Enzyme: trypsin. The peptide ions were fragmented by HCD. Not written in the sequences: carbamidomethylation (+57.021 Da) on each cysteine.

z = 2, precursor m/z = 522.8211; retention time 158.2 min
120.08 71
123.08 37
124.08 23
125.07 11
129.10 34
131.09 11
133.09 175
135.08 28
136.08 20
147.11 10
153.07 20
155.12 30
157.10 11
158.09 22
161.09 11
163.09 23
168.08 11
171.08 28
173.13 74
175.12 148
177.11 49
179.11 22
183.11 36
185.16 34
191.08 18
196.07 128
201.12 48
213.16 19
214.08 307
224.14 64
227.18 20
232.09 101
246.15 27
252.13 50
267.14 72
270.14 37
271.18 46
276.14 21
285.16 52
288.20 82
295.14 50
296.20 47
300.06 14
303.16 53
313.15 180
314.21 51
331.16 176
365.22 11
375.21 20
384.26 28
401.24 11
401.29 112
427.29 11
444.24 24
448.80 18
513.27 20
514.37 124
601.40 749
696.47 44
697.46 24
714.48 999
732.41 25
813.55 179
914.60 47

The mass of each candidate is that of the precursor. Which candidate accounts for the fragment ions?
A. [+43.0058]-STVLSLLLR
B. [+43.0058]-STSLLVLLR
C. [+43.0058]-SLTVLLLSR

[+43.0058]-STVLSLLLR, option A. Matches among the b and y ions: 11 for A, 6 for B and 4 for C.

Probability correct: 99%
What each peak is: 175.12 (y(1)) | 288.20 (y(2)) | 401.29 (y(3)) | 514.37 (y(4)) | 601.40 (y(5)) | 714.48 (y(6)) | 813.55 (y(7)) | 914.60 (y(8)) | 232.09 (b(2)) | 331.16 (b(3)) | 444.24 (b(4)) | 158.09 (y(1)-NH3) | 271.18 (y(2)-NH3) | 384.26 (y(3)-NH3) | 696.47 (y(6)-H2O) | 697.46 (y(6)-NH3) | 448.80 (y(8)-H2O^2) | 214.08 (b(2)-H2O) | 313.15 (b(3)-H2O) | 513.27 (b(5)-H2O) | 303.16 (a(3)) | 173.13 (internal-TV-CO) | 183.11 (internal-TV-H2O) | 185.16 (internal-VL-CO) | 201.12 (internal-TV) | 213.16 (internal-VL) | 227.18 (internal-LL) | 296.20 (internal-TVL-H2O) | 314.21 (internal-TVL) | 401.24 (internal-TVLS) | 427.29 (internal-LSLL)